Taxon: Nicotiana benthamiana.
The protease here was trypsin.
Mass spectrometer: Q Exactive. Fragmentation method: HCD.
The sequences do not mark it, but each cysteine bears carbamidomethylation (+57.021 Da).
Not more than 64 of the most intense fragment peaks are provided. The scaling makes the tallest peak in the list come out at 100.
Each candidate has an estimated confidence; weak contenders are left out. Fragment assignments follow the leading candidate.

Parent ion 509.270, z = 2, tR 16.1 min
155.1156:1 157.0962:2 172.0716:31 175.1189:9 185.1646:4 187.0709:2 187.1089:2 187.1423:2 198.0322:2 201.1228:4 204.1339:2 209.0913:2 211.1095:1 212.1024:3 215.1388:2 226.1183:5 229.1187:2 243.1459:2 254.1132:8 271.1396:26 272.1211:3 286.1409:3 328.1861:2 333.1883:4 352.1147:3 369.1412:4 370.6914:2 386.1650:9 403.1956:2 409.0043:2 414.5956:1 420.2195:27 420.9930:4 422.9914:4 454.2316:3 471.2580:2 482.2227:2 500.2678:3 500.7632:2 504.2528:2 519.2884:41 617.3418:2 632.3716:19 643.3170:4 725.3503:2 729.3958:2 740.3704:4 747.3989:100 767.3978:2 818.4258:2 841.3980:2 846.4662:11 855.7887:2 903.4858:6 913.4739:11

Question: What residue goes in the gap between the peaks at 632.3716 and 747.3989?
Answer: The spacing comes out at 115.0273. That corresponds to aspartate (D), residue mass 115.0269.

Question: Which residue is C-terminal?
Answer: Arginine (R).

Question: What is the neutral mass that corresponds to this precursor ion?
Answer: Taking the proton mass 1.00728 off the m/z and then multiplying by 2 gives 1016.525 Da.

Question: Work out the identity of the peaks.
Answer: int. GV (157.0962), b_2 (172.0716), y_1 (175.1189), int. VS (187.1089), int. DI-CO (201.1228), int. DI (229.1187), a_3 (243.1459), b_3-NH3 (254.1132), b_3 (271.1396), int. GVD (272.1211), int. VDI (328.1861), y_3 (333.1883), b_4-NH3 (369.1412), b_4 (386.1650), y_4-NH3 (403.1956), y_4 (420.2195), b_5-NH3 (482.2227), parent-H2O++ (500.2678), y_5 (519.2884), y_6 (632.3716), b_8-NH3 (725.3503), y_7 (747.3989), y_8 (846.4662), y_9 (903.4858)

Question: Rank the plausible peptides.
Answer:
- NGVDIVSGTR (99%)